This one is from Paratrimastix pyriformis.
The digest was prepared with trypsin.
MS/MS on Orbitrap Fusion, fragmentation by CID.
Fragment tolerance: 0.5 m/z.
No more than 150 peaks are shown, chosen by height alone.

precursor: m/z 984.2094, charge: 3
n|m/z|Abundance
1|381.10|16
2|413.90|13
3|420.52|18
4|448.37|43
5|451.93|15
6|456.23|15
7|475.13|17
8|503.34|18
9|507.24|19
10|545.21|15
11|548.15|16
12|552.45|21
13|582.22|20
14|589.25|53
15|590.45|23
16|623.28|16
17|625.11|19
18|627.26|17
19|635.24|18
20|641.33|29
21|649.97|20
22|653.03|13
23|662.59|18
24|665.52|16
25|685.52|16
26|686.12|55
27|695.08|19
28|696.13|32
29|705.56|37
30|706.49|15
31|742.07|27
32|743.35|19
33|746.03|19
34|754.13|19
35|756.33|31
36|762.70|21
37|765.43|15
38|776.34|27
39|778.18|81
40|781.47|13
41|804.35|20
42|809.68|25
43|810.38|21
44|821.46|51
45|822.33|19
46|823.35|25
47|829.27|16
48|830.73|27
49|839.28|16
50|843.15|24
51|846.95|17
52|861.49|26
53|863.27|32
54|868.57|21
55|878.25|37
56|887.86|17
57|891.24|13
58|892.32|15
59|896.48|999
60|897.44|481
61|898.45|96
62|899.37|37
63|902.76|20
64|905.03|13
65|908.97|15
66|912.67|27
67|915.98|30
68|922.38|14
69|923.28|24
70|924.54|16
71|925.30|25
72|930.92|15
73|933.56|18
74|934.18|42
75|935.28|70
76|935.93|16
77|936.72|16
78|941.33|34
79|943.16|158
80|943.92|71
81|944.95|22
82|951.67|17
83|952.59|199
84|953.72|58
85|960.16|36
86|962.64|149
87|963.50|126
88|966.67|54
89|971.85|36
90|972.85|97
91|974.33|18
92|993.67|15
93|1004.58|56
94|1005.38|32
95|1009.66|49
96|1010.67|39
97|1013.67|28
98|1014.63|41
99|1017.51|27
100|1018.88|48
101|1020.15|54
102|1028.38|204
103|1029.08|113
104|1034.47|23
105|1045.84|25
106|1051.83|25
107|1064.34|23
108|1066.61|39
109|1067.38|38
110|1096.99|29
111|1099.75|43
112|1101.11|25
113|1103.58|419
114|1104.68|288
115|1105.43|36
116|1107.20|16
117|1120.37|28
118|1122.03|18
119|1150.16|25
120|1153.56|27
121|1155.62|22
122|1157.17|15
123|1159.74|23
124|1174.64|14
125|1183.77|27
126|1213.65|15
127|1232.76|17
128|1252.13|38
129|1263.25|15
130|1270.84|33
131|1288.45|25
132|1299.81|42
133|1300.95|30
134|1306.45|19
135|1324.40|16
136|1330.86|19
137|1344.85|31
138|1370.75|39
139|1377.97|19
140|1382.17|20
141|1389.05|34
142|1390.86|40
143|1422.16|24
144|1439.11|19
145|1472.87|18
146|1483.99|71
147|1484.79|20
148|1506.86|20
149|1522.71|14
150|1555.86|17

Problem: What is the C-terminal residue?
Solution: R = arginine.

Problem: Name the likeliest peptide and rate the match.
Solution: [TMT6plex]-AFADALDAVPVALAENSGLPPIETLAR
How sure: almost certain

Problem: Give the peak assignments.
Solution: 448.37 b2, 778.18 b14++, 896.48 y8, 897.44 y8 isotope, 943.16 b17++, 962.64 b18-H2O++, 1004.58 b8, 1005.38 b8 isotope, 1028.38 b19++, 1066.61 y10, 1103.58 b9, 1104.68 b9 isotope, 1299.81 b11, 1300.95 b11 isotope, 1370.75 b12, 1483.99 b13

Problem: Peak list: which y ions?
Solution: y8 and y10.

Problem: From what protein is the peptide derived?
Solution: T-complex protein 1 subunit epsilon (PAPYR_797, A0ABQ8UUH6), residues 451 to 477.

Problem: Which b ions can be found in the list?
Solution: b2, b8, b9, b11, b12, b13, b14, b17 and b19.